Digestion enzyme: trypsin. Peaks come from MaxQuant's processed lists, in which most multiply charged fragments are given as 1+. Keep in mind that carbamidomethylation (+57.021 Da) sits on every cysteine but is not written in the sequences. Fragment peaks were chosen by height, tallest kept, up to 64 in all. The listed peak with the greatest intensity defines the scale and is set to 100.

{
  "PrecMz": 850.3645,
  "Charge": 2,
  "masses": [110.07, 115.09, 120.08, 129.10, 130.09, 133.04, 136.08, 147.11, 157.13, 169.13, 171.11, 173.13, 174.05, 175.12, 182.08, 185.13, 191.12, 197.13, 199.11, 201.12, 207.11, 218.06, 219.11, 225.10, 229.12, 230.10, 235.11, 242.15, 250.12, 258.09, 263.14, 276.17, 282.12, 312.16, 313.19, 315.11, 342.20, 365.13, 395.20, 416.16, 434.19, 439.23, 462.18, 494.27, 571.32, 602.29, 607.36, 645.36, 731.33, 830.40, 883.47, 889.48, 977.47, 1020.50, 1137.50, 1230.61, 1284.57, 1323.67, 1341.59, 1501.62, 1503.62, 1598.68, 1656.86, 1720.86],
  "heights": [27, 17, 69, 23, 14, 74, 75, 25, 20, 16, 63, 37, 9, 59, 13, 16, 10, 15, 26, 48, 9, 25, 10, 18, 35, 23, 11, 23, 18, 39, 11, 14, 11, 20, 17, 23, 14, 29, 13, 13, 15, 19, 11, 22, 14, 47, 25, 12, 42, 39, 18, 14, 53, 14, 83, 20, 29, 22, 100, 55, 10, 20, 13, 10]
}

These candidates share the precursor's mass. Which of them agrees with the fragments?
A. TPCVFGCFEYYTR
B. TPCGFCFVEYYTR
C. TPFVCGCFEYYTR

Answer: B

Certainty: 0.99
Fragment ions: F immonium at 120.08, C(cam) immonium at 133.04, Y immonium at 136.08, a2 at 171.11, y1 at 175.12, b2 at 199.11, int VE-28 at 201.12, int CG at 218.06, int VE at 229.12, int PC-28 at 230.10, int PC at 258.09, y2 at 276.17, int PCG at 315.11, int CGF at 365.13, b4 at 416.16, y3 at 439.23, int PCGF at 462.18, y4 at 602.29, y5 at 731.33, y6 at 830.40, y7 at 977.47, y8 at 1137.50, y9 at 1284.57, y10 at 1341.59, y11 at 1501.62, y12 at 1598.68